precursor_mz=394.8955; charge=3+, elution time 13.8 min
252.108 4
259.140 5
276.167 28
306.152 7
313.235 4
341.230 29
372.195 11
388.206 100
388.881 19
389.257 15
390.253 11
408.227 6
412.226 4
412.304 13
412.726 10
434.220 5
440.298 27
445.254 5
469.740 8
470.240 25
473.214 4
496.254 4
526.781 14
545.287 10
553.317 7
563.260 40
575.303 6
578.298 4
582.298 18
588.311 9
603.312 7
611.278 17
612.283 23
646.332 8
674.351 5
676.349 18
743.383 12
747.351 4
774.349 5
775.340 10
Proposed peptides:
- RIAVPTHNFK	65%
- RLAVPTHNFK	30%
I/L variants: identical fragment masses.
Assignments, assuming the first: a3 313.235, b3 341.230, y6^2 372.195, y3 408.227, a4 412.304, y7-H2O^2 412.726, b4 440.298, b8^2 445.254, y4 545.287, y5 646.332, y6 743.383

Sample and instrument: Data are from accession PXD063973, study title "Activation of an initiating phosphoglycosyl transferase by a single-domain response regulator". Species of origin: Myxococcus xanthus DK 1622. Recorded for this sample: strain: DK1622 background; material: cells. The proteins were cleaved with trypsin. MS/MS on Orbitrap Exploris 480, fragmentation by HCD.